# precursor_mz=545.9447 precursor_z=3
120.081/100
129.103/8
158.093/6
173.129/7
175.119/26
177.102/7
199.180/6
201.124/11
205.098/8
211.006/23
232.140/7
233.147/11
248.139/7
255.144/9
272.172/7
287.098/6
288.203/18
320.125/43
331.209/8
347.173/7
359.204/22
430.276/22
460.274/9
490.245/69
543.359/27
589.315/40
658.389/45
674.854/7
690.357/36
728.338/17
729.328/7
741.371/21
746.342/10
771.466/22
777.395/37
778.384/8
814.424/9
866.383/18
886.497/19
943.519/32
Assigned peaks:
mz,ion
120.081,Imm-F
158.093,y(1)-17
173.129,int. LS-28
175.119,y(1)
201.124,int. LS
255.144,y(2)-17
272.172,y(2)
287.098,int. NGD
347.173,b(3)
359.204,y(3)
490.245,y(4)
589.315,y(5)
690.357,y(6)
728.338,b(7)-18
729.328,b(7)-17
746.342,b(7)
777.395,y(7)
Interpretation: QAFINGDLSTVMSPR
ID confidence: 0.99
Modified residues: none | Matched intensity: 52% | Backbone bonds with an ion: 9 of 14 | From protein: Cobaltochelatase subunit CobS (BruAb1_1997, Q57AN5) | Protein's organism: Brucella abortus | Order not shown by the fragments: Q1-F3, I4-D7

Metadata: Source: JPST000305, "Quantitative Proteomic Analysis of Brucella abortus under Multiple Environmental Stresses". The sample was prepared from Brucella abortus. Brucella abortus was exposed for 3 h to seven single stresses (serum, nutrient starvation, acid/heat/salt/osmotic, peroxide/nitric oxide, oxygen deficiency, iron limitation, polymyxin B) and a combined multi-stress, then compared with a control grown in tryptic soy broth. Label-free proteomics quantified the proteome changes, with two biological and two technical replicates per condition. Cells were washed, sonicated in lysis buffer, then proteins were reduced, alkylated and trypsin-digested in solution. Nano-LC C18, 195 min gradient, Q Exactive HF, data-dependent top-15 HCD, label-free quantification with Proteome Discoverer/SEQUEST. The sample: strain: 104-M; material: cells. Protease: trypsin.